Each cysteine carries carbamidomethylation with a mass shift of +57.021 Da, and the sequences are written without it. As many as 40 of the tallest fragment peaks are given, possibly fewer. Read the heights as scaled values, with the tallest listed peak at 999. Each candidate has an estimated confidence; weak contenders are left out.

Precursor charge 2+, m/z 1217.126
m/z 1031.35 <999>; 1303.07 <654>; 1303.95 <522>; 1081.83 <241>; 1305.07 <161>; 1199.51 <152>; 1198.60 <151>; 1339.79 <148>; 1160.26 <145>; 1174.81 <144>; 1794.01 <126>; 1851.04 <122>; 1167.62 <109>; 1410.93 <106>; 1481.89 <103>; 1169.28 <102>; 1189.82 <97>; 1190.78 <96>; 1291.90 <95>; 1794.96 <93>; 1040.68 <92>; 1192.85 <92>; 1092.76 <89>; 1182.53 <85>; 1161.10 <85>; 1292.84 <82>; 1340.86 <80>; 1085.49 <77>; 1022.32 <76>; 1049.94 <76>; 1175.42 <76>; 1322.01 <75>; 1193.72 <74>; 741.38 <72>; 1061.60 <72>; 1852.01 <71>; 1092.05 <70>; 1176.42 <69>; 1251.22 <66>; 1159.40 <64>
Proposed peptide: VTATPLGPSQAAGLEWLFTQMSK
Reliability: 0.99
Competing matches: nothing close
Theoretical neutral mass: 2432.2410 Da | Cleavages seen: 10 of 22 | Precursor neutral mass: 2432.237 Da | Order taken from the database: T2-A3, P5-L6, P8-Q10, G13-E15, W16-L17, F18-K23
Ions assigned:
m/z 1031.35 <999> y19(2+); 1303.07 <654> ?; 1303.95 <522> ?; 1081.83 <241> y20(2+); 1305.07 <161> ?; 1199.51 <152> ?; 1198.60 <151> ?; 1339.79 <148> y11; 1160.26 <145> ?; 1174.81 <144> ?; 1794.01 <126> y16; 1851.04 <122> y17; 1167.62 <109> y22(2+); 1410.93 <106> y12; 1481.89 <103> y13; 1169.28 <102> ?; 1189.82 <97> ?; 1190.78 <96> ?; 1291.90 <95> ?; 1794.96 <93> y16 isotope; 1040.68 <92> y8; 1192.85 <92> ?; 1092.76 <89> ?; 1182.53 <85> ?; 1161.10 <85> ?; 1292.84 <82> ?; 1340.86 <80> y11 isotope; 1085.49 <77> ?; 1022.32 <76> y19-18(2+); 1049.94 <76> ?; 1175.42 <76> ?; 1322.01 <75> ?; 1193.72 <74> ?; 741.38 <72> y6; 1061.60 <72> ?; 1852.01 <71> y17 isotope; 1092.05 <70> ?; 1176.42 <69> ?; 1251.22 <66> ?; 1159.40 <64> ?

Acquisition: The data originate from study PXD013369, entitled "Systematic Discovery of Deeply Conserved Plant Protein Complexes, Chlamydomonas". The sample was taken from Chlamydomonas reinhardtii. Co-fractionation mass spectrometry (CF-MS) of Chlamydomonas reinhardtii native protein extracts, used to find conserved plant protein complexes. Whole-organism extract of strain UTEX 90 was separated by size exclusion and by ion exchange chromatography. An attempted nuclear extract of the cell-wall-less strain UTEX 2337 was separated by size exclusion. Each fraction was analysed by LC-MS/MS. Experimental condition: run type: fraction series; strain: UTEX 2337 (cell wall-less); material: whole cells; extract: nuclear extract (CelLytic PN kit); method: size exclusion fractionation (BioSep-SEC-s4000), Orbitrap Fusion; fraction: 27. The peptides come from proteins digested with trypsin. Expect fragment mass errors of up to 0.5 m/z.